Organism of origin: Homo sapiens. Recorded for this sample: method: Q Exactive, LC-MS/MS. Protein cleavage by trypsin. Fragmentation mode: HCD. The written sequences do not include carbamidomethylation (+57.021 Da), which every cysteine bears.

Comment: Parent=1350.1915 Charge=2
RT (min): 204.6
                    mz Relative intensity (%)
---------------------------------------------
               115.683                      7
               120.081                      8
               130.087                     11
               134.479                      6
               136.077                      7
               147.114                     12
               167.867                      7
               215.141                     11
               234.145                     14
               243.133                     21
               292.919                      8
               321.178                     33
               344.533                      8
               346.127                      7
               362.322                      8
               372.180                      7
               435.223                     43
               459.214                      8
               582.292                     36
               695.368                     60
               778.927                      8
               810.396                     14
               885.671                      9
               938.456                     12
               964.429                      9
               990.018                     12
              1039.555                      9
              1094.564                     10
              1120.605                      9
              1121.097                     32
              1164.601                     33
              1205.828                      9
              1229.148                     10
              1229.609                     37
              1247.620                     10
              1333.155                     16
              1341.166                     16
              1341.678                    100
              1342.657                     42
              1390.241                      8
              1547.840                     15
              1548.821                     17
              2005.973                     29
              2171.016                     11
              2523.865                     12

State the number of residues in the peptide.
The peptide is 24 residues long.

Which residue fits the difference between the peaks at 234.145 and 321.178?
Gap of 87.033 observed, consistent with residue mass 87.032 for serine (S).

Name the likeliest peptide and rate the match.
LEESYTLNSDLARLGVQDLFNSSK
Probability: 0.99
Could also be: none in contention

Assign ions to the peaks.
m/z 120.081: Imm-F
m/z 130.087: y1-NH3
m/z 136.077: Imm-Y
m/z 147.114: y1
m/z 215.141: a2
m/z 234.145: y2
m/z 243.133: b2
m/z 321.178: y3
m/z 346.127: EES internal
m/z 372.180: b3
m/z 435.223: y4
m/z 459.214: b4
m/z 582.292: y5
m/z 695.368: y6
m/z 810.396: y7
m/z 938.456: y8
m/z 1039.555: y19^2
m/z 1094.564: y10
m/z 1121.097: y20^2
m/z 1164.601: y21^2
m/z 1229.148: y22^2
m/z 1341.166: precursor-H2O^2
m/z 1341.678: precursor-NH3^2
m/z 1547.840: y14

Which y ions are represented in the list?
y1, y2, y3, y4, y5, y6, y7, y8, y10, y14, y19, y20, y21 and y22.

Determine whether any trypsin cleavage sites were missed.
1, located after R13.

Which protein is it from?
Leukocyte elastase inhibitor (SERPINB1, P30740), residues 278 to 301.